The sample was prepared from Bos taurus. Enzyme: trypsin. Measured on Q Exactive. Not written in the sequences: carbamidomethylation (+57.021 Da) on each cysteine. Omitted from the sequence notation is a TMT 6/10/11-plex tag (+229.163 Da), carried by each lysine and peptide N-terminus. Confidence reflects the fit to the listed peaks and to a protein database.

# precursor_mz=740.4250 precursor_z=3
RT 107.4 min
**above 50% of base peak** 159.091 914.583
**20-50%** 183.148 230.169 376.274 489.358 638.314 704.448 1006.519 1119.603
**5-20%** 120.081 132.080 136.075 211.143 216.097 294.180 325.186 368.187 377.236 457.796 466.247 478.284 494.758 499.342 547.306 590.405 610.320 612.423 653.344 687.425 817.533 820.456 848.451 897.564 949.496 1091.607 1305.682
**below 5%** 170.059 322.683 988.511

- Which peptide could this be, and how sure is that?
  FTCPLTGLWPINTLK
Certainty: very strong

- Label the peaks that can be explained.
  120.081 [imm. F], 159.091 [imm. W], 183.148 [int(PL-CO)], 211.143 [int(PL)], 216.097 [int(NT)], 230.169 [whole tag], 325.186 [int(PIN)], 376.274 [y1], 377.236 [b1], 457.796 [y6++], 478.284 [b2], 489.358 [y2], 590.405 [y3], 610.320 [a3], 638.314 [b3], 687.425 [y4-NH3], 704.448 [y4], 817.533 [y5], 820.456 [a5], 848.451 [b5], 897.564 [y6-NH3], 914.583 [y6], 949.496 [b6], 988.511 [b7-H2O], 1006.519 [b7], 1091.607 [a8], 1119.603 [b8], 1305.682 [b9]